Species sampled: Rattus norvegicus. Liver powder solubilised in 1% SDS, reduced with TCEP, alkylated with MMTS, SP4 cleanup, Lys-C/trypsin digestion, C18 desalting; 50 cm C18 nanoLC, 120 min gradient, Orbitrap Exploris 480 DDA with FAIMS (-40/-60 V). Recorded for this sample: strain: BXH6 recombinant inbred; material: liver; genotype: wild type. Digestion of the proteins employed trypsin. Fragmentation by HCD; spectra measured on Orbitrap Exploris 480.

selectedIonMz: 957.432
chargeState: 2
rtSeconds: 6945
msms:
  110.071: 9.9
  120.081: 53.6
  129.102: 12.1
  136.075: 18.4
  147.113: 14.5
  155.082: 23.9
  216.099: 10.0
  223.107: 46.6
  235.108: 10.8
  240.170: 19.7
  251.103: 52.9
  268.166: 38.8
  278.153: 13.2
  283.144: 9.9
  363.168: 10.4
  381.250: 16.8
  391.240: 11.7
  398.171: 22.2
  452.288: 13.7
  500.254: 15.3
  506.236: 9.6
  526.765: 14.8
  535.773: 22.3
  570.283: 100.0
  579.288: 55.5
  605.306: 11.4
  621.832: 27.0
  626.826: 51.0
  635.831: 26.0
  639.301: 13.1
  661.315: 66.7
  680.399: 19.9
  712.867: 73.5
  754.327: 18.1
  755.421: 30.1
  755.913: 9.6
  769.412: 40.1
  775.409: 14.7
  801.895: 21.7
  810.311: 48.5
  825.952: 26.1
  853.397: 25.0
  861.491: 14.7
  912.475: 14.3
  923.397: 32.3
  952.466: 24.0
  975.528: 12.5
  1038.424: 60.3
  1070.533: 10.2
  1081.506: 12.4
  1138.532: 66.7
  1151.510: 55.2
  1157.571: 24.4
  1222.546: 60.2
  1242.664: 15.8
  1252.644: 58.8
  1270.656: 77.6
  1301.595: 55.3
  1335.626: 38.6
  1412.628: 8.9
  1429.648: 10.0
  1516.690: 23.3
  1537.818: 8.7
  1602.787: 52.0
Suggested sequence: SYFSQYGEVVDC(mmts)VIMK
Posterior probability: 99%
Elemental formula: C85H128N18O26S3
Explained intensity: 27%
Bond coverage: 13 of 15
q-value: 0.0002
Protein: DAZ associated protein 1 (Dazap1, A0A8I6ANV1)
Measured neutral mass: 1912.849 Da
Ions assigned: imm. F (120.081), y_1-H2O (129.102), imm. Y (136.075), y_1 (147.113), a_2 (223.107), b_2 (251.103), y_2 (278.153), internal-FSQ (363.168), y_3 (391.240), b_3 (398.171), y_5 (639.301), y_6 (754.327), y_7 (853.397), y_8 (952.466), y_9 (1081.506), y_10 (1138.532), y_11 (1301.595), y_12-NH3 (1412.628), y_12 (1429.648), y_13 (1516.690)